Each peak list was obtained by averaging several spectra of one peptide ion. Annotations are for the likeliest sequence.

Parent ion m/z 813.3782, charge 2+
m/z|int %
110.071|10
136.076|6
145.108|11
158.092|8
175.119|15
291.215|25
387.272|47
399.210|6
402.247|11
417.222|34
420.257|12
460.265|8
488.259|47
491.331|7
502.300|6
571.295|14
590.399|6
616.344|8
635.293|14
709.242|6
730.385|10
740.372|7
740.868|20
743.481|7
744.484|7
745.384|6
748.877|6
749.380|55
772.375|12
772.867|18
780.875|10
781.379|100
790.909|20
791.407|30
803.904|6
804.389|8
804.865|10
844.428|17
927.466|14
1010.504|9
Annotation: precursor-64^2 (781.379); b4 (488.259); y3 (387.272); b3 (417.222); y7 (844.428); y1 (175.119); b5-64 (571.295); b5 (635.293); y8-64 (927.466); tag ion (145.108); precursor-17^2 (804.865); y6 (730.385); y5 (616.344); y1-17 (158.092); a4 (460.265); y4 (502.300); b3-18 (399.210)
Peptide call: [+144.1021]-ASNAM[+15.9949]M[+15.9949]NNNDLVR
Chance of being right: 0.99
Modifications: an iTRAQ 4-plex tag on the N-terminus, oxidation on M5 and oxidation on M6
Calculated mass: 1624.7419 Da
Explained intensity: 55%
Bonds covered: 9 of 12
Order not shown by the fragments: A1-N3, L11-V12

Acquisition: The sample analysed here came from Plasmodium falciparum. Which fragmentation method? HCD.